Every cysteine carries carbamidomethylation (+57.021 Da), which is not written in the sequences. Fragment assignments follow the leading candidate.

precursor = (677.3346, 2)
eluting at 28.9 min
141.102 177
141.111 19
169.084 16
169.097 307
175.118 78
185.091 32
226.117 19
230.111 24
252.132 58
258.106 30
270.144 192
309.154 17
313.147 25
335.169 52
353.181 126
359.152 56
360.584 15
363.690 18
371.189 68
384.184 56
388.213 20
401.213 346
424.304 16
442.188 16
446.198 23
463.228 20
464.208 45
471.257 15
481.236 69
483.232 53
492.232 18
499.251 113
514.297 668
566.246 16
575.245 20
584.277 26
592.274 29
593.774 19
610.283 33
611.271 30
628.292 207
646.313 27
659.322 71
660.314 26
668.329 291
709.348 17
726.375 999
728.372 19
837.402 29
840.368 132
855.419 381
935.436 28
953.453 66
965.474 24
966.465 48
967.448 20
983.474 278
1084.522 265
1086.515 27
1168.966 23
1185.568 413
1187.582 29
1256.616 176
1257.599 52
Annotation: 141.102 is a(2), 169.097 is b(2), 175.118 is y(1), 230.111 is int TQ, 252.132 is b(3)-H2O, 258.106 is int QE, 270.144 is b(3), 353.181 is b(4)-H2O, 359.152 is int TQE, 363.690 is y(6)++, 371.189 is b(4), 384.184 is y(3)-NH3, 401.213 is y(3), 471.257 is a(5), 481.236 is b(5)-H2O, 483.232 is y(8)-H2O++, 499.251 is b(5), 514.297 is y(4), 584.277 is y(10)-H2O++, 610.283 is b(6)-H2O, 611.271 is b(6)-NH3, 628.292 is b(6), 668.329 is parent-H2O++, 709.348 is y(6)-NH3, 726.375 is y(6), 837.402 is y(7)-H2O, 840.368 is b(8), 855.419 is y(7), 935.436 is b(9)-H2O, 953.453 is b(9), 965.474 is y(8)-H2O, 983.474 is y(8), 1084.522 is y(9), 1185.568 is y(10), 1256.616 is y(11)
Leading candidate: PATTQEPDIPER (0.99)
Species: Homo sapiens
Order taken from the database: P7-D8, P10-E11

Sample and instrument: Sample from Homo sapiens. The protease here was trypsin. MS2 fragmentation method: HCD.